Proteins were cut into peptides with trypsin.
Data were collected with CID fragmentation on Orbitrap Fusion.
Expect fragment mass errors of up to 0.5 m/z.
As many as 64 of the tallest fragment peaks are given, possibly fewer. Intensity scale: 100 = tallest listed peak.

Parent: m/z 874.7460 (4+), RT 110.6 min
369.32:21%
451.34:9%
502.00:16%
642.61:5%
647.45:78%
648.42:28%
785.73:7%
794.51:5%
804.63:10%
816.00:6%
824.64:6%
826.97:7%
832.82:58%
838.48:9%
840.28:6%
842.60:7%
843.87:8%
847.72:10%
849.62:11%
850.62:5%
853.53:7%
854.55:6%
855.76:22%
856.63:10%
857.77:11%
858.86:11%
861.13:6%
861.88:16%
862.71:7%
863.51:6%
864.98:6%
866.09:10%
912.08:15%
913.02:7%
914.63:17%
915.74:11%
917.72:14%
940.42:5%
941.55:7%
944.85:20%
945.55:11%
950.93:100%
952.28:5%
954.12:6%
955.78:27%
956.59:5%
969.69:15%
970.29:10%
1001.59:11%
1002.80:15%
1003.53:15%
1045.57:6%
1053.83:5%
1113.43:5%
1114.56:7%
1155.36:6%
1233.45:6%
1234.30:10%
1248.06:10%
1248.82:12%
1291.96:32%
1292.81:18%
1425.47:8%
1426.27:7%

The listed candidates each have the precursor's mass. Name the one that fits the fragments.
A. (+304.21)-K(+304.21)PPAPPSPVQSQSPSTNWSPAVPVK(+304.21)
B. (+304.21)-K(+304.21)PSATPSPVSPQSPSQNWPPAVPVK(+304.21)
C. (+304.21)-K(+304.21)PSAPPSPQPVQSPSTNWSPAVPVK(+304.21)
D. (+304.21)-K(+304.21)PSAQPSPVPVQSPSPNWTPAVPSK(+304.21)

A fits best. How many b and y ions does each candidate match? 17 for A, 7 for B, 13 for C and 6 for D.

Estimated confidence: 0.99
Annotated peaks:
m/z 451.34: y1
m/z 647.45: y3
m/z 914.63: y6
m/z 1001.59: y7
m/z 944.85: y15^2+
m/z 369.32: b1^2+
m/z 1002.80: b4
m/z 502.00: b4^2+
m/z 804.63: b10^2+
m/z 912.08: b12^2+
m/z 955.78: b13^2+
m/z 1155.36: b17^2+
m/z 1291.96: b19^2+
m/z 1425.47: b22^2+
m/z 1248.06: y21^2+ or b18^2+
m/z 648.42: y3 13C
m/z 915.74: y6 13C